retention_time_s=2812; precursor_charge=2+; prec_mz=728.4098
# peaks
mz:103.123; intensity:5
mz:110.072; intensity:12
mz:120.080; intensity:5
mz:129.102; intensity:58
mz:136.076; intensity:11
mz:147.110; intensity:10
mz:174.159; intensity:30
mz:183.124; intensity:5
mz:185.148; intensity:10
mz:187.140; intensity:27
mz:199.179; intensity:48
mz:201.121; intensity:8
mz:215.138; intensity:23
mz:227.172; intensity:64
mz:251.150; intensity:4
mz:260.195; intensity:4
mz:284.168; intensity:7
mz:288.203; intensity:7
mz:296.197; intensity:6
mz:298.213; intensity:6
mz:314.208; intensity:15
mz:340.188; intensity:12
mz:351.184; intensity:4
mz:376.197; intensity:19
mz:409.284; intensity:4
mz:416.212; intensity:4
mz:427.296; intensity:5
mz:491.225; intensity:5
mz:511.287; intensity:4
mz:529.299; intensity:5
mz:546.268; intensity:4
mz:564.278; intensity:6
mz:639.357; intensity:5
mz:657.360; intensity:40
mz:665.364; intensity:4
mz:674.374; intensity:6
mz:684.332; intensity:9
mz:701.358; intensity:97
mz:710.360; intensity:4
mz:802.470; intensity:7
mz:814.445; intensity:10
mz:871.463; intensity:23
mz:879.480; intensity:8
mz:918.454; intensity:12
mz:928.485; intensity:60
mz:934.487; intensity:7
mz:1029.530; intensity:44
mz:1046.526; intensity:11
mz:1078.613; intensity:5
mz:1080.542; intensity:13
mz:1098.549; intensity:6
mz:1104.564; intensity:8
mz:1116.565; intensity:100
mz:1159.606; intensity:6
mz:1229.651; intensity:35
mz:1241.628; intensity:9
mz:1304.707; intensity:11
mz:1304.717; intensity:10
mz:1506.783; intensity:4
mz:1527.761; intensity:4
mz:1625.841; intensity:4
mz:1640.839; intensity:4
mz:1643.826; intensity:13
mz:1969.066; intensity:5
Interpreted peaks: y3 +NSR (376.197); y4 +D (491.225); y6 +PL (701.358); y7 +L (814.445); y8 +G (871.463); y9 +G (928.485); y10 +T (1029.530); y11 +S (1116.565); y12 +I (1229.651); b2 +LL (227.172); b4 +IS (427.296); y6-NH3 (684.332); y11-H2O (1098.549); b4-H2O (409.284); a2 (199.179); int LIS-H2O (296.197); int LIS (314.208)
Likeliest peptide: LLISTGGLPLDNSR
P(correct): 99%
Alternatives: none close
Cleavages seen: 9 of 13 | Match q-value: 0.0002 | Neutral mass: 1454.805 Da

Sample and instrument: Digested with trypsin.